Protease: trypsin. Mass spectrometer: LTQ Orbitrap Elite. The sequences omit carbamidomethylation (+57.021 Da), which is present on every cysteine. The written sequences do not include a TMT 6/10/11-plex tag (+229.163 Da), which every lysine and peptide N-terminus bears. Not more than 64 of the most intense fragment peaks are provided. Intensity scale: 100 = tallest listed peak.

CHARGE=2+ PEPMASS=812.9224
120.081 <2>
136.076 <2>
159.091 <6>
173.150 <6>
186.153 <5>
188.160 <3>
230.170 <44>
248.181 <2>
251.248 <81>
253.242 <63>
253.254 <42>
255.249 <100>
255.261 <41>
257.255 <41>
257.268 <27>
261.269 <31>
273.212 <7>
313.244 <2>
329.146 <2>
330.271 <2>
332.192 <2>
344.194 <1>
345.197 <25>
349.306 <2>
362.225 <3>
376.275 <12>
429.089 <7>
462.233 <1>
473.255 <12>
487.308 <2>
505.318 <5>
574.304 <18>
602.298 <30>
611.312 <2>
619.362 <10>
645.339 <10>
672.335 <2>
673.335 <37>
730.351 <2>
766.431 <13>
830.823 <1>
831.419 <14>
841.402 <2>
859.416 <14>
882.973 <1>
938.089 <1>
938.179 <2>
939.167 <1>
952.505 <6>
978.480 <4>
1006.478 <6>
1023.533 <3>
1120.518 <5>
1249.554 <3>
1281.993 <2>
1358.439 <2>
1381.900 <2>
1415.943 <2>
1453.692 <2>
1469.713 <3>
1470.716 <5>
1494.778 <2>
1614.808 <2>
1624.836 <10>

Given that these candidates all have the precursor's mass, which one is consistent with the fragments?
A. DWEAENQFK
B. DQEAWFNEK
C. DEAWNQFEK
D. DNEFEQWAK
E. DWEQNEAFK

Answer: B

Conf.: very high
Assignments: 120.081 [Imm-F], 159.091 [Imm-W], 230.170 [intact tag], 329.146 [internal QEA], 345.197 [b1], 376.275 [y1], 473.255 [b2], 487.308 [y2-H2O], 505.318 [y2], 574.304 [a3], 602.298 [b3], 619.362 [y3], 645.339 [a4], 673.335 [b4], 766.431 [y4], 831.419 [a5], 841.402 [b5-H2O], 859.416 [b5], 952.505 [y5], 1006.478 [b6], 1023.533 [y6], 1120.518 [b7], 1249.554 [b8], 1624.836 [prec]